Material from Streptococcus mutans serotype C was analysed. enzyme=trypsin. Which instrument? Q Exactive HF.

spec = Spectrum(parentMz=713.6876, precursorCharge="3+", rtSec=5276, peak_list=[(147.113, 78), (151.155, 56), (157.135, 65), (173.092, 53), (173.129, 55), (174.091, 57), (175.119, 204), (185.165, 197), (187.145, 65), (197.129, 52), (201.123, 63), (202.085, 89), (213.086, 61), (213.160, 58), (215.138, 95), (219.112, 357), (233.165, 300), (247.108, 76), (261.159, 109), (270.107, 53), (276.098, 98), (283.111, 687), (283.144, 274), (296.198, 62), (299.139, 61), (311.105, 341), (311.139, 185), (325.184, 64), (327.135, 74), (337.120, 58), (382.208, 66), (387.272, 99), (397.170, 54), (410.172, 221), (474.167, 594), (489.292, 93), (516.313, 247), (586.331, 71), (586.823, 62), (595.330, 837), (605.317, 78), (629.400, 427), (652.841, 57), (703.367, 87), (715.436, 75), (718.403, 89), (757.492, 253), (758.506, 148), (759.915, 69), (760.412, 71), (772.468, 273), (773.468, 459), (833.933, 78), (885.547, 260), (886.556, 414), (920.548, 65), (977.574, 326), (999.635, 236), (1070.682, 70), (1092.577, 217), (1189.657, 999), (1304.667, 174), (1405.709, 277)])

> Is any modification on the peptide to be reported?
Yes. Mods: oxidation on M1.

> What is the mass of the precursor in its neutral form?
2138.041 Da, the result of (m/z minus 1.00728) times 3.

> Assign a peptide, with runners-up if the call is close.
M[Oxidation]YYFITDPDGYKIEVIR
Estimated confidence: 0.99

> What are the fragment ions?
175.119: y1; 185.165: internal VI-CO; 187.145: internal IT-CO; 197.129: internal IT-H2O; 213.086: internal DP; 213.160: internal VI; 215.138: internal IT; 233.165: internal FI-CO; 247.108: b2-CH4SO; 261.159: internal FI; 270.107: internal PDG; 283.111: a2; 283.144: internal YF-CO; 299.139: internal YY-CO; 311.105: b2; 311.139: internal YF; 327.135: internal YY; 387.272: y3; 410.172: b3-CH4SO; 474.167: b3; 489.292: y8²⁺; 516.313: y4; 586.331: y10-H2O²⁺; 586.823: y10-NH3²⁺; 595.330: y10²⁺; 629.400: y5; 652.841: y11²⁺; 703.367: y12²⁺; 757.492: y6; 759.915: y13²⁺; 760.412: y13²⁺ 13C; 920.548: y7; 977.574: y8; 1189.657: y10; 1304.667: y11; 1405.709: y12

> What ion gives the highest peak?
m/z 1189.657 is assigned as y10, that is, the last 10 residues (PDGYKIEVIR), charge 1+.

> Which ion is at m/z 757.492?
m/z 757.492 corresponds to y6, i.e. the last 6 residues (KIEVIR), charge 1+.

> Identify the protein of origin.
Aldoketomutase (gloA, A0AAX1K3I3), residues 107 to 123.

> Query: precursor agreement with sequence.
The deviation from the calculated m/z of 713.6871 is +0.7 ppm.